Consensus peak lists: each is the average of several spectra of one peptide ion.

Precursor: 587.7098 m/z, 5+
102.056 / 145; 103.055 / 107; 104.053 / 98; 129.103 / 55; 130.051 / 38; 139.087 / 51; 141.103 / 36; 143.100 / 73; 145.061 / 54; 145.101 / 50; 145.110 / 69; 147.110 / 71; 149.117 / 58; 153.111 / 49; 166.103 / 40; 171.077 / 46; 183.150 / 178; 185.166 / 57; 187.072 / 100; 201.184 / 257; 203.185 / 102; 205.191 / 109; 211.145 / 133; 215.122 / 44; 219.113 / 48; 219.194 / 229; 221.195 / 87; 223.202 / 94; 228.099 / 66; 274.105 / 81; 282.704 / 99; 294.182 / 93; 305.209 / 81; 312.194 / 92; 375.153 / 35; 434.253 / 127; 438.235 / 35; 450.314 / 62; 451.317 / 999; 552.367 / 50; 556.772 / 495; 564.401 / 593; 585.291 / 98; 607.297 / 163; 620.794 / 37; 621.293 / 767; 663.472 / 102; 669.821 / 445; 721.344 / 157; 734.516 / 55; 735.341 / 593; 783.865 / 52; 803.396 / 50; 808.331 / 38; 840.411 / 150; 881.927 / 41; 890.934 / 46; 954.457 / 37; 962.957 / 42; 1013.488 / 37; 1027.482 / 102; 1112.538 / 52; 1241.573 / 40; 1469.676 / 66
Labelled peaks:
- 451.317: y1 +K[iTRAQ8plex]
- 564.401: y2 +L
- 282.704: y2 2+
- 663.472: y3 +V
- 734.516: y4 +A
- 434.253: b1 +[iTRAQ8plex]-E
- 1112.538: b6
- 556.772: b6 2+
- 1241.573: b7 +E
- 621.293: b7 2+
- 669.821: b8 2+ +P
- 1469.676: b9 +M
- 735.341: b9 2+
- 783.865: b10 2+ +P
- 840.411: b11 2+ +L
- 890.934: b12 2+ +T
- 962.957: b14 2+ +SG
- 1027.482: b15 2+ +E
- 881.927: b12-H2O 2+
- 954.457: b14-NH3 2+
- 145.061: int. SG
- 183.150: int. PL-CO
- 187.072: int. GE
- 211.145: int. PL
- 219.113: int. FA
- 274.105: int. SGE
- 294.182: int. PLT-H2O
- 312.194: int. PLT
- 375.153: int. TSGE
- 585.291: int. PLTSGE
- 102.056: imm E
- 104.053: imm M
- 305.209: intact tag
Leading candidate: [iTRAQ8plex]-EMFREDEPMPLTSGEFAVLK[iTRAQ8plex]
Reliability: confident
Modified residues: an iTRAQ 8-plex tag on the N-terminus and an iTRAQ 8-plex tag on K20; Share of listed intensity explained: 72%; Bonds covered: 14 of 19; Residues the ladder does not order: M2-D6, S13-G14

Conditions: Sample origin: Escherichia coli. Fragmentation mode: HCD.